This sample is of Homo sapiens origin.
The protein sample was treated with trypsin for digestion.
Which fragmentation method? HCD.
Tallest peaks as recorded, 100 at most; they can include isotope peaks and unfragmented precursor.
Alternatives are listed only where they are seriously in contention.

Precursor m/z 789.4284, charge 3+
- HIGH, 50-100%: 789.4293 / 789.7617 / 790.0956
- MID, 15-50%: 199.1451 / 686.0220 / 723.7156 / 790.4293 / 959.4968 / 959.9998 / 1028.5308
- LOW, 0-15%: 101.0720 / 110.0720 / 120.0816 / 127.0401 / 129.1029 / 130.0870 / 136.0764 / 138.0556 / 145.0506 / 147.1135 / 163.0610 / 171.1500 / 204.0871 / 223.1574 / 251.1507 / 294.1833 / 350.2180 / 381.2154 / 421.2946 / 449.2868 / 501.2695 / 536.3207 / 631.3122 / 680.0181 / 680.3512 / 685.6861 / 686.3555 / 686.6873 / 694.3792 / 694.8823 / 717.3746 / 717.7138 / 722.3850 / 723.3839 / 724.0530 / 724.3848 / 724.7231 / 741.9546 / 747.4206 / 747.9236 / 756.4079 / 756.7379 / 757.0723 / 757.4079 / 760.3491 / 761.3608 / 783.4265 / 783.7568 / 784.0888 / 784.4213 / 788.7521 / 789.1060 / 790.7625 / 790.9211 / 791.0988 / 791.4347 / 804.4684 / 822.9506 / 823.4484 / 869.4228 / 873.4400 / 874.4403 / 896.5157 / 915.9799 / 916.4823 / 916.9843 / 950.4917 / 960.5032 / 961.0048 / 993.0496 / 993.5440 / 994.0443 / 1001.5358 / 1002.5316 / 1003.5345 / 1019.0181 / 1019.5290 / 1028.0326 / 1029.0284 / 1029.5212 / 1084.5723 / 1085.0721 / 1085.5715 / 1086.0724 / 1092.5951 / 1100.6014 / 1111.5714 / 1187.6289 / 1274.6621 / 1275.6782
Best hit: VVLHSADKELSSVKLEYSSFK
Reliability: 99%
Molecular formula: C107H172N26O34 | Calculated mass: 2365.2529 Da | Precursor error: +4.4 ppm | Share of listed intensity explained: 88% | Cleavages seen: 17 of 20 | Protein: Kinesin-like protein KIF15 (KIF15, Q9NS87) | Position in protein: 805-825 | Measured neutral mass: 2365.263 Da | Stretches of unproven order: A6-D7, K8-E9, Y17-S18
Identified fragments:
110.0720,imm H
120.0816,imm F
129.1029,y1-H2O
130.0870,y1-NH3
136.0764,imm Y
147.1135,y1
171.1500,a2
199.1451,b2
223.1574,int. LH-CO
251.1507,int. LH
294.1833,y2
350.2180,int. VLH
381.2154,y3
421.2946,a4
449.2868,b4
501.2695,y8(2+)
536.3207,b5
631.3122,y5
685.6861,y18(3+)
686.0220,y18(3+) 13C
686.3555,y18(3+) 13C2
686.6873,y18(3+) 13C3
694.3792,y12(2+)
694.8823,y12(2+) 13C
722.3850,b7
723.3839,y19(3+)
723.7156,y19(3+) 13C
724.0530,y19(3+) 13C2
724.3848,y19(3+) 13C3
747.4206,b14(2+)
747.9236,b14(2+) 13C
756.4079,y20(3+)
756.7379,y20(3+) 13C
757.0723,y20(3+) 13C2
757.4079,y20(3+) 13C3
760.3491,y6
783.4265,parent-H2O(3+)
783.7568,parent-NH3(3+)
784.0888,parent-NH3(3+) 13C
784.4213,parent-NH3(3+) 13C2
789.4293,parent(3+)
789.7617,parent(3+) 13C
790.0956,parent(3+) 13C2
790.4293,parent(3+) 13C3
822.9506,y14(2+)
823.4484,y14(2+) 13C
873.4400,y7
874.4403,y7 13C
915.9799,y16(2+)
916.4823,y16(2+) 13C
916.9843,y16(2+) 13C2
950.4917,y17-H2O(2+)
959.4968,y17(2+)
959.9998,y17(2+) 13C
960.5032,y17(2+) 13C2
961.0048,y17(2+) 13C3
1001.5358,y8
1002.5316,y8 13C
1003.5345,y8 13C2
1019.0181,y18-H2O(2+)
1028.0326,y18(2+)
1028.5308,y18(2+) 13C
1029.0284,y18(2+) 13C2
1029.5212,y18(2+) 13C3
1084.5723,y19(2+)
1085.0721,y19(2+) 13C
1085.5715,y19(2+) 13C2
1086.0724,y19(2+) 13C3
1092.5951,b10
1100.6014,y9
1187.6289,y10
1274.6621,y11